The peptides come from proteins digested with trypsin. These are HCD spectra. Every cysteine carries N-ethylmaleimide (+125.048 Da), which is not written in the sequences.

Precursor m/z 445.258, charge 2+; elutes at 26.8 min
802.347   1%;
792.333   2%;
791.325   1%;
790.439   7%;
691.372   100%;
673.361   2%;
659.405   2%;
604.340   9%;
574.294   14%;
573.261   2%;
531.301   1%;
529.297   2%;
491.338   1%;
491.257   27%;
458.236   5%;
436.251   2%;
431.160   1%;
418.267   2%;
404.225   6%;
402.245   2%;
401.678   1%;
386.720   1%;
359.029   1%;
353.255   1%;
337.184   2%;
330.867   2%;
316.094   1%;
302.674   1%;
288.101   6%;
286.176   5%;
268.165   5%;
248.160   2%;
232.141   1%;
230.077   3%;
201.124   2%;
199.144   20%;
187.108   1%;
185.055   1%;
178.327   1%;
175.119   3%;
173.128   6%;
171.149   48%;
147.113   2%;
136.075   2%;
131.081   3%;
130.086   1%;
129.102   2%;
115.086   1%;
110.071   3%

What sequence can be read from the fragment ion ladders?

Precursor record: m/z 445.258 | charge 2+ | neutral mass 888.501 Da.

The y ions, taken from the C-terminus, build up from water plus a proton (19.018):
y1 175.119: +156.101 = R
y(n) 404.225: +229.106 = possibly Q + T (order not shown)
y(n) 491.257: +87.032 = S
y(n) 604.340: +113.083 = L/I
y(n) 691.372: +87.032 = S
y(n) 790.439: +99.067 = V
The last y ion falls 99.07 short of MH+, which corresponds to V

From the N-terminus, the b series, with one proton (1.007) as its origin:
b2 199.144: +198.137 = a gap consistent with V + V
b3 286.176: +87.032 = S

The steps fix VVSLS[gap 229.106]R, where a mass stands for residues that they leave open. Each L may be isoleucine.

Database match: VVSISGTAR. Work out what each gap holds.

- GTA: calculated 229.106, observed 229.106
The whole peptide comes to 888.503 Da, against 888.501 measured.

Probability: 99%
Ion assignments:
m/z 175.119: y1
m/z 404.225: y4
m/z 491.257: y5
m/z 604.340: y6
m/z 302.674: y6(2+)
m/z 691.372: y7
m/z 790.439: y8
m/z 199.144: b2
m/z 286.176: b3
m/z 673.361: y7-H2O
m/z 337.184: y7-H2O(2+)
m/z 386.720: y8-H2O(2+)
m/z 268.165: b3-H2O
m/z 171.149: a2
m/z 436.251: precursor-H2O(2+)
m/z 173.128: internal SI-CO
m/z 187.108: internal VS
m/z 201.124: internal SI